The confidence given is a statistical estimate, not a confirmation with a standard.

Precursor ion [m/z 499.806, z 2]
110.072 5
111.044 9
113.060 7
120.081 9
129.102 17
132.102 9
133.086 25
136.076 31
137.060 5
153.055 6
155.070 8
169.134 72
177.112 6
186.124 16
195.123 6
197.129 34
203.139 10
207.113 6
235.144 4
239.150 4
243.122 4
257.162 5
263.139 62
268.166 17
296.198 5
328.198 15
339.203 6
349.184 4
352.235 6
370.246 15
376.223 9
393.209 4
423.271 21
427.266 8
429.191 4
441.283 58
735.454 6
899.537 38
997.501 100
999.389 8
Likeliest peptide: VPVAAGKLPF
P(correct): 0.99
PTMs: none
Theoretical neutral mass: 997.5961 Da
Backbone bonds with an ion: 5 of 9
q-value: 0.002
Protein's organism: Homo sapiens
Order not shown by the fragments: A4-K7, P9-F10
Peak identities:
y2 +PF	263.139
y3 +L	376.223
y9	899.537
b2 +VP	197.129
b3 +V	296.198
a2	169.134
internal-AGK	257.162
internal-PVA	268.166
internal-AAGK	328.198
internal-PVAA	339.203
internal-AGKL	370.246
F immonium	120.081

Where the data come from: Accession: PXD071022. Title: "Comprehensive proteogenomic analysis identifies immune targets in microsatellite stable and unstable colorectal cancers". The sample was taken from Homo sapiens. Recorded for this sample: material: primary tumor tissue (colon); clinical group: mucinous adenocarcinoma; extract: HLA class I peptides (W6/32 immunoprecipitation). Proteolytic digestion was not part of the sample preparation. Data acquired on Orbitrap Ascend.